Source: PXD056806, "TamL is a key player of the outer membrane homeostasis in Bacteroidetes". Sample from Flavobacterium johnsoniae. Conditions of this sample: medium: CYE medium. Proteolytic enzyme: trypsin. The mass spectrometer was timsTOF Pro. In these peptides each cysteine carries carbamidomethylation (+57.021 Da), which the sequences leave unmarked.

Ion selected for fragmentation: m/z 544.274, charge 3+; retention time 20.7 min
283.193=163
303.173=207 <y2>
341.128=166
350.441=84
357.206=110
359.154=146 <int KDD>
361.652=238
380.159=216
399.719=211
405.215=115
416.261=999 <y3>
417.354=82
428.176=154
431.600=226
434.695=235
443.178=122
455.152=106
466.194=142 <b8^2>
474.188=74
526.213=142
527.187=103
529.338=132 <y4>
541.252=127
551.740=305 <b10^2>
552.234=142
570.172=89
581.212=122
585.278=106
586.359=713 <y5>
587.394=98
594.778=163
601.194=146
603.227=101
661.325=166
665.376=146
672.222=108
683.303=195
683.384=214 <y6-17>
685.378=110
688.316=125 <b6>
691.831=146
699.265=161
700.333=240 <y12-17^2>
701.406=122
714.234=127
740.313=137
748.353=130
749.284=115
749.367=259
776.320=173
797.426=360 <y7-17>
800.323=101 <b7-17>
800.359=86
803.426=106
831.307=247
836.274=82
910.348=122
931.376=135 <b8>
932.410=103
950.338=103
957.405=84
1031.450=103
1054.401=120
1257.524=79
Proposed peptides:
1) TIKDDDENNGLIQR (confidence 0.90)
Modified residues: none
Elemental formula: C66H111N21O27
Monoisotopic mass: 1629.7958 Da
Matched intensity: 35%
Bonds covered: 6 of 13
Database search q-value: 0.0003
Stretches of unproven order: T1-D6, E7-N8, Q13-R14